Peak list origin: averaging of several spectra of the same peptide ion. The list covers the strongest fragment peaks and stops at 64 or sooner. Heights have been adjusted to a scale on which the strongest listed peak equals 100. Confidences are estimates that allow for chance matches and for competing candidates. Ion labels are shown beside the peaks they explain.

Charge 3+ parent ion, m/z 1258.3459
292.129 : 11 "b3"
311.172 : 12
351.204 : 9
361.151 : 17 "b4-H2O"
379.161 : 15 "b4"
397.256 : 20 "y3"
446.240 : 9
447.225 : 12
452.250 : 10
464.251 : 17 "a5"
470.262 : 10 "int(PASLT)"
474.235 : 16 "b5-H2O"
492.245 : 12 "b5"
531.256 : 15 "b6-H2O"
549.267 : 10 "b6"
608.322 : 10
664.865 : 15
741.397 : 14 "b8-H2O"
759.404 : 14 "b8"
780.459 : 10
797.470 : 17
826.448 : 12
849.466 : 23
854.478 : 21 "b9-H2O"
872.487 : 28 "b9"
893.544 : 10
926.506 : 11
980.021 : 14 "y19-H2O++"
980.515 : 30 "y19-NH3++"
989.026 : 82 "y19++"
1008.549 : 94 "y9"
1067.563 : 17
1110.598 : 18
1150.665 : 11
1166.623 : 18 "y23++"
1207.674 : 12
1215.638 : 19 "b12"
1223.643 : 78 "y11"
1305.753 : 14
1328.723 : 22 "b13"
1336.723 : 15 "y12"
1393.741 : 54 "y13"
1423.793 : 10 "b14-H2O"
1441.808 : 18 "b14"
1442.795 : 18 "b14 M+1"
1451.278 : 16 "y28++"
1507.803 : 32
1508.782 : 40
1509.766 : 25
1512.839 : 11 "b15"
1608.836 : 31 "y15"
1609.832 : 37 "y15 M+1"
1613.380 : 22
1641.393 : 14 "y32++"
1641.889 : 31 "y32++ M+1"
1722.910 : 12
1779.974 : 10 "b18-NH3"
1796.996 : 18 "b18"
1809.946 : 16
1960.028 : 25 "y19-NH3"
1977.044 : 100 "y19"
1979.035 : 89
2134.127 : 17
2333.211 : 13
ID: YAGSLGPLLSQQLIAQGVPASLTNGINTPDSQIAHLK
Certainty: secure, 99%
Formula: C167H274N46O53

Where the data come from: The sample originates from Escherichia coli. Tandem mass spectra were obtained by HCD.